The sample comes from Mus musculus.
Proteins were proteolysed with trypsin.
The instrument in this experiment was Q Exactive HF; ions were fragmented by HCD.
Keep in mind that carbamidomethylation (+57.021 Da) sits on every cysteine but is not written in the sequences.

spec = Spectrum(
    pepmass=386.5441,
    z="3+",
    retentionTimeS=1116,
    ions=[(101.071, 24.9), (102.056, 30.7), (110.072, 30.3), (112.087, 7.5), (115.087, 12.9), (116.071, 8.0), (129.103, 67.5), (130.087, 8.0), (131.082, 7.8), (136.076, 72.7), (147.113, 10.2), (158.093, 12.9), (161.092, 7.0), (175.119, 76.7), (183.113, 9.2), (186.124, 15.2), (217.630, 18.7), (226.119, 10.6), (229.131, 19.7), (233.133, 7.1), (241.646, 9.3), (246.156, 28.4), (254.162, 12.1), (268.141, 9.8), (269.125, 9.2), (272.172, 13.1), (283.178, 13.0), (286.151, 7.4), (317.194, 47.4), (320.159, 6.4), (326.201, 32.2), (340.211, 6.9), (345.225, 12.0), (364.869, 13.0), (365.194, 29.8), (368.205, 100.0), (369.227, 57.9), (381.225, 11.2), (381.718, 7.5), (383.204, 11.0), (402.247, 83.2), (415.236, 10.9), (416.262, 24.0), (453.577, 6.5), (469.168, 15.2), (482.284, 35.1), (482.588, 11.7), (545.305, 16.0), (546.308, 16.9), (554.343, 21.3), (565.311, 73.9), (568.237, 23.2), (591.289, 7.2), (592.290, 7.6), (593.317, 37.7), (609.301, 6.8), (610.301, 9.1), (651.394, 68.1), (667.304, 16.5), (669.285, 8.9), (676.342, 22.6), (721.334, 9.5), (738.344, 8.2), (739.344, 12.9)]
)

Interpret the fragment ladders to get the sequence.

From precursor m/z 386.5441 and charge 3+, the neutral mass comes to 1156.610 Da.

The y series goes from the C-terminus, and its starting value is water plus a proton (19.018):
y1 175.119: +156.101 = R
y2 246.156: +71.037 = A
y3 345.225: +99.069 = V
y4 402.247: +57.022 = G
y5 565.311: +163.064 = Y
MH+ minus the last y ion: 592.31 = a gap, left open

b series, N-terminal residue first, counted from a proton (1.007):
b2 254.162: +253.155 = perhaps P + R (order unknown)
b? 368.205: +114.043 = a mass that would fit N, or G + G
b? 593.317: +225.112 = perhaps P + Q (order unknown)

These singly charged ions give only part of the sequence: <253.155><114.043><225.112>YGVAR.

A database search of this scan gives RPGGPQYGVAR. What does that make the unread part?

Gap 253.155 -> RP (253.154)
Gap 114.043 -> GG (114.043)
Gap 225.112 -> PQ (225.111)
Peptide mass: 1156.610 Da (calculated).

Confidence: firm
Labelled peaks: 175.12 y1 +R, 246.16 y2 +A, 345.23 y3 +V, 402.25 y4 +G, 565.31 y5 +Y, 254.16 b2 +RP, 368.21 b4 +GG, 233.13 b5 2+ +P, 593.32 b6 +Q, 158.09 y1-NH3, 229.13 y2-NH3, 676.34 y6-NH3, 340.21 a4, 320.16 int. YGV, 101.07 immonium Q, 112.09 immonium R-NH3, 136.08 immonium Y
Likely interfering peptide: ERPPEEVAAR (3+, m/z 385.20): 286.15 b2, 317.19 y3, 383.20 b3, 416.26 y4, 545.31 y5, 609.30 b5, 738.34 b6